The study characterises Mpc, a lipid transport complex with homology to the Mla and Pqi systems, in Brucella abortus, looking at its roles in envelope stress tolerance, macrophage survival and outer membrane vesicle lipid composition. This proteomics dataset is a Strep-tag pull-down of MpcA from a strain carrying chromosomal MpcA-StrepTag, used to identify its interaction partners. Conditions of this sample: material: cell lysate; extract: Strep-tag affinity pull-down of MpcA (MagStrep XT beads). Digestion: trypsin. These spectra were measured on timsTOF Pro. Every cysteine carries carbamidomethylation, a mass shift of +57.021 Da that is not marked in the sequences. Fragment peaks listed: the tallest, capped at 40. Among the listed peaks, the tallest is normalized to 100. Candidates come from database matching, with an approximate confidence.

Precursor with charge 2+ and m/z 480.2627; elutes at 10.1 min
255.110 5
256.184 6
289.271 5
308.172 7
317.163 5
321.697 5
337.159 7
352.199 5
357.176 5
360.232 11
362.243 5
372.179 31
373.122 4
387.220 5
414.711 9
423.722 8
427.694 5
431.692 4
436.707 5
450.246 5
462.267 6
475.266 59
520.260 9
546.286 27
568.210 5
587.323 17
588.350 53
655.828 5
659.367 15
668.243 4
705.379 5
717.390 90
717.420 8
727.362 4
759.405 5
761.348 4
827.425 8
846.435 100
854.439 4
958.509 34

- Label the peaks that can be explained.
  372.179 (b3) | 423.722 (y7^2) | 475.266 (y4) | 588.350 (y5) | 717.390 (y6) | 846.435 (y7)

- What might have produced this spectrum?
  IEEIDGKR - 0.99

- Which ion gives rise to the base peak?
  The ion at m/z 846.435 is y7, corresponding to the last 7 residues (EEIDGKR), charge 1+.

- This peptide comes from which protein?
  Leucine--tRNA ligase (leuS, Q57B80), residues 603 to 610.